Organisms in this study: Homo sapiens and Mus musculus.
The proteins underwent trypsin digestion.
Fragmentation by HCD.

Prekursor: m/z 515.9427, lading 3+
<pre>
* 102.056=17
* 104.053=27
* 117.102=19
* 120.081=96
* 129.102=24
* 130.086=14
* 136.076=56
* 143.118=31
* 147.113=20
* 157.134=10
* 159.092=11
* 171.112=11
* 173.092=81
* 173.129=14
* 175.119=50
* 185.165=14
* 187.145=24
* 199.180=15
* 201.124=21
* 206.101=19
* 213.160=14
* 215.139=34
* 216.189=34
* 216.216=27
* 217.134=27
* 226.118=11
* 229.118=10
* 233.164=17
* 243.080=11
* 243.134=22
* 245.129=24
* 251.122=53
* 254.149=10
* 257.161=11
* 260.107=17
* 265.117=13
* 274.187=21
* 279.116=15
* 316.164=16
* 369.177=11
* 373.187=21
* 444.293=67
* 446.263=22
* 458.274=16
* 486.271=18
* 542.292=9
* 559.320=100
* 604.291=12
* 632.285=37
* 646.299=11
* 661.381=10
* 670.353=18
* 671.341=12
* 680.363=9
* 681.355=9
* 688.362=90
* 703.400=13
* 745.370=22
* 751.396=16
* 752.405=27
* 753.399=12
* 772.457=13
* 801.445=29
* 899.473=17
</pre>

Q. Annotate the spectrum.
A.
  175.12 y1+
  274.19 y2+
  444.29 y4+
  559.32 y5+
  688.36 y6+
  801.45 y7+
  260.11 b2+
  632.29 b6+
  745.37 b7+
  257.16 y2-NH3+
  542.29 y5-NH3+
  670.35 y6-H2O+
  671.34 y6-NH3+
  604.29 a6+
  316.16 int PFA
  373.19 int PFAG
  486.27 int PFAGI
  102.06 E immonium
  120.08 F immonium

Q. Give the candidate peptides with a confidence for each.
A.
  VC[Carbamidomethyl]PFAGILEN[Deamidated]GIVR: 99%

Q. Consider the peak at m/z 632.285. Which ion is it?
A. Peak m/z 632.285 -> b6+: the first 6 residues (VCPFAG), charge 1+.

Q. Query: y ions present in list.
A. y1, y2, y4, y5, y6 and y7.